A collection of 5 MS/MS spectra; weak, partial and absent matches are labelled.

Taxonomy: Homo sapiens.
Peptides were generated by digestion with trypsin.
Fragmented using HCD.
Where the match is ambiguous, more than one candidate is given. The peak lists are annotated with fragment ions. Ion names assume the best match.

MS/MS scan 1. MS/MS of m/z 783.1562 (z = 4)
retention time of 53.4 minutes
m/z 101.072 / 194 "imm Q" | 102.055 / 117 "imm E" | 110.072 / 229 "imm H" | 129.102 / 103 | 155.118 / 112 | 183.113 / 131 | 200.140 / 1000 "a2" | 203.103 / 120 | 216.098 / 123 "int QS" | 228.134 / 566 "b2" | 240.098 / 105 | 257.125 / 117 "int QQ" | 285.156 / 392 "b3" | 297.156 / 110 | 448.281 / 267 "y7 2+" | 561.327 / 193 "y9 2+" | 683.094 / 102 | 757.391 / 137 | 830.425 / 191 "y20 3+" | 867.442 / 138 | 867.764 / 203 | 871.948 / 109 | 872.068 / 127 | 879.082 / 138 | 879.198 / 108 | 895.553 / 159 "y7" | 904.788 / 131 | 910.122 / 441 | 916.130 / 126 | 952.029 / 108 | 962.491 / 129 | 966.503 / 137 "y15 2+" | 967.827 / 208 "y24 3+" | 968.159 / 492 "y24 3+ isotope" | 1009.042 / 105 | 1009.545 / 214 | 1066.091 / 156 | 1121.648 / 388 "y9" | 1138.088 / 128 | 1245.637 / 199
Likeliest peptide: NLGVQQSQGWVHYMIHEPEPHILLFR with an M+1 precursor
Reliability: tentative, 60%

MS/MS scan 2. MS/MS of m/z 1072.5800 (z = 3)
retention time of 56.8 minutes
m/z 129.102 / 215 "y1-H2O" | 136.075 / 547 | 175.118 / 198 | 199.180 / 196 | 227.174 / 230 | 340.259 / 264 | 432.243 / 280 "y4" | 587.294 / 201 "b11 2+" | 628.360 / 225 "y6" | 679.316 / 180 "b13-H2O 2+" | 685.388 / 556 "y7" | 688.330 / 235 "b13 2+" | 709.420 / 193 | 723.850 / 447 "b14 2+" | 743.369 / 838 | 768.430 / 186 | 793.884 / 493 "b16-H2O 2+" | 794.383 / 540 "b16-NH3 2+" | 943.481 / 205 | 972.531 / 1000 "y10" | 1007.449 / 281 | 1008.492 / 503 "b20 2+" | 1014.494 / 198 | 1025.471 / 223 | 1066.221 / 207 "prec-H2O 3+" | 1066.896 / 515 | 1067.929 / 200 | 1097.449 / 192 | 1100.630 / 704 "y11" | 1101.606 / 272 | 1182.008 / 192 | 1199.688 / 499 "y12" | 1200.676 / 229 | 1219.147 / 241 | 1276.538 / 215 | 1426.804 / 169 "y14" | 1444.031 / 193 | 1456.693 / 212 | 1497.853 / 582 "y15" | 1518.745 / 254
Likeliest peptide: STGETIRSQNVMAAASIANIVKSSLGPVGLDK with an M+1 precursor
Reliability: good, 90%
Formula: C136H236N40O47S; Protein's organism: Homo sapiens

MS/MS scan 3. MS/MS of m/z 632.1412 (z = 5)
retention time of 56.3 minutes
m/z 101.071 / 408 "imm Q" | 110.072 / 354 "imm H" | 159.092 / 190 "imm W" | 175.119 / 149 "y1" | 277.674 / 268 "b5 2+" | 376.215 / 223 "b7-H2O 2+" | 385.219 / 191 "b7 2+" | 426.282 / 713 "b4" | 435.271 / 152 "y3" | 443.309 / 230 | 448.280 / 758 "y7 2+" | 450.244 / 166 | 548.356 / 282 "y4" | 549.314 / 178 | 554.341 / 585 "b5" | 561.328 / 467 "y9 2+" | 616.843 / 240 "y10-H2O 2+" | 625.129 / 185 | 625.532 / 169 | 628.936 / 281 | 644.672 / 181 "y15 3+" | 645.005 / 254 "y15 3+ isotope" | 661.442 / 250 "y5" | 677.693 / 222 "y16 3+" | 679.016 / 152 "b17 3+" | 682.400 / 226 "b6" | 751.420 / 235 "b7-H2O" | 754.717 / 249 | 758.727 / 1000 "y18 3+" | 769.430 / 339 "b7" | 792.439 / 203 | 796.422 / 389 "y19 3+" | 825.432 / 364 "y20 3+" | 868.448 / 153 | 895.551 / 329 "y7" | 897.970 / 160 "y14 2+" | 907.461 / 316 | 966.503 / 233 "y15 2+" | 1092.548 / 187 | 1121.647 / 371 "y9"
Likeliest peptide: RLGVQQSLGWVHYMIHEPEPHILLFR with an M+1 precursor
Reliability: good, 90%
Formula: C147H223N41O35S; Protein's organism: Homo sapiens

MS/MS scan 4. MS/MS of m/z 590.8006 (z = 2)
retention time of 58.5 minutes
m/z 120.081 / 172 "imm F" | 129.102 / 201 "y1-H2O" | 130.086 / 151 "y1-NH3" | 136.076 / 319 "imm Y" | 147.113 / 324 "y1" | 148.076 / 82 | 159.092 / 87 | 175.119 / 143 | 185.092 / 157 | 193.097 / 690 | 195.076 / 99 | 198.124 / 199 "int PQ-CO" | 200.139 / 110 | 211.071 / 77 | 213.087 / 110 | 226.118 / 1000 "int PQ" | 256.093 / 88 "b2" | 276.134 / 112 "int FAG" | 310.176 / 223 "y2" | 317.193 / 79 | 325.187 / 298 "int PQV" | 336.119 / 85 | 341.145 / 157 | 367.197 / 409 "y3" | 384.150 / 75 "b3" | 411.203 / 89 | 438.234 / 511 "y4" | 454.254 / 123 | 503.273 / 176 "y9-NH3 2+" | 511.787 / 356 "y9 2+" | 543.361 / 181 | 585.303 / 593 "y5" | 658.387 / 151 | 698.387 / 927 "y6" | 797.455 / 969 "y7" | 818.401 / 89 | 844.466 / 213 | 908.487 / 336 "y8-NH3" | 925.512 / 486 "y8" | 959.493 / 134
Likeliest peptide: [Carbamyl]-DPQVLFAGYK
Reliability: good, 90%
Formula: C55H81N13O16

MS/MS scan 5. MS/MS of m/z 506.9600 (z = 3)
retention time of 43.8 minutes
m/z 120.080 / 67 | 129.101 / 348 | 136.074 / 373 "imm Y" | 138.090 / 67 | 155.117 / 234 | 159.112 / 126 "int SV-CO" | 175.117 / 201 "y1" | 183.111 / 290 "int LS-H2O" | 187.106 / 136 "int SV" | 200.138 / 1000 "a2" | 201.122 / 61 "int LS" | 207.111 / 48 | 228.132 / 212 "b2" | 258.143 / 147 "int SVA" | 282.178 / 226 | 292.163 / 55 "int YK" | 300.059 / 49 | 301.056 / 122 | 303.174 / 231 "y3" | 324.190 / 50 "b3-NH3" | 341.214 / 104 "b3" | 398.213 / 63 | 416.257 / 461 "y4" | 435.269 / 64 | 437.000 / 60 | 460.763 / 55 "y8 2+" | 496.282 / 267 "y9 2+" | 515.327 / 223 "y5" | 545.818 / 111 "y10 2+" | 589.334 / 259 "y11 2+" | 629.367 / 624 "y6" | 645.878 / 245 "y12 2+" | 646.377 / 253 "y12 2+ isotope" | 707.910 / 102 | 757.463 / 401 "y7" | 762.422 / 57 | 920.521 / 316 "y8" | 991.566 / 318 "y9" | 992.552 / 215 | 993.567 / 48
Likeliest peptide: NLLSVAYKNVIGAR with an M+1 precursor
Reliability: good, 90%
Formula: C68H116N20O19; Protein's organism: Homo sapiens